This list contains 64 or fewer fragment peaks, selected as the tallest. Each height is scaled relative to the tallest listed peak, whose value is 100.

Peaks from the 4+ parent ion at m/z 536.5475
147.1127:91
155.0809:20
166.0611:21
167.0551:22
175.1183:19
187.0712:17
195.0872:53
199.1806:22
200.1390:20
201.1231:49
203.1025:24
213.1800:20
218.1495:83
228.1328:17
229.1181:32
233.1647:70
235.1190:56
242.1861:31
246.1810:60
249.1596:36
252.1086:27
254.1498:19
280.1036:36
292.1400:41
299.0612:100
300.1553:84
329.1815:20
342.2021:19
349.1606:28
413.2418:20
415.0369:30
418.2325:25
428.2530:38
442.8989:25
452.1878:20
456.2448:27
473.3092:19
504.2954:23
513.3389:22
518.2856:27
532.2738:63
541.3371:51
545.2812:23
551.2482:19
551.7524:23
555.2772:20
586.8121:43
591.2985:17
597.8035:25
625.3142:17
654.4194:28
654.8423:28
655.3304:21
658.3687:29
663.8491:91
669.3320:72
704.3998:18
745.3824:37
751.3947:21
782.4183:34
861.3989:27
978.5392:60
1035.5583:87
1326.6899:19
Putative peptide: IKADIIYPGHGPVIHNAEAK
Posterior probability: 0.99
Modifications: none
Theoretical neutral mass: 2142.1586 Da
Error: +1.1 ppm
Species: Homo sapiens
Observed mass: 2142.161 Da
Annotation: 147.1127 is y1; 155.0809 is internal PG; 187.0712 is internal AD; 195.0872 is internal GH; 200.1390 is y2-H2O; 201.1231 is y2-NH3; 218.1495 is y2; 229.1181 is internal DI; 242.1861 is b2; 252.1086 is internal HN; 254.1498 is internal GPV; 292.1400 is internal PGH; 300.1553 is internal ADI; 329.1815 is y3-H2O; 342.2021 is internal DII; 349.1606 is internal PGHG; 413.2418 is internal ADII; 418.2325 is y4; 428.2530 is b4; 442.8989 is y13+++; 452.1878 is internal HNAE; 513.3389 is a5; 518.2856 is y10++; 532.2738 is y5; 541.3371 is b5; 545.2812 is internal PGHGPV; 586.8121 is y11++; 654.4194 is b6; 654.8423 is y13-H2O++; 655.3304 is y13-NH3++; 663.8491 is y13++; 669.3320 is y6; 745.3824 is y14++; 782.4183 is y7; 978.5392 is y9; 1035.5583 is y10; 1326.6899 is y13

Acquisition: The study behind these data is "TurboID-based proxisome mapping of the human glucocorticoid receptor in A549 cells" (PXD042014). The sample comes from Homo sapiens. Sample conditions: strain: A549; material: cells; extract: streptavidin pull-down of biotinylated proteins. Digestion: trypsin. The instrument in this experiment was Q Exactive HF; ions were fragmented by HCD.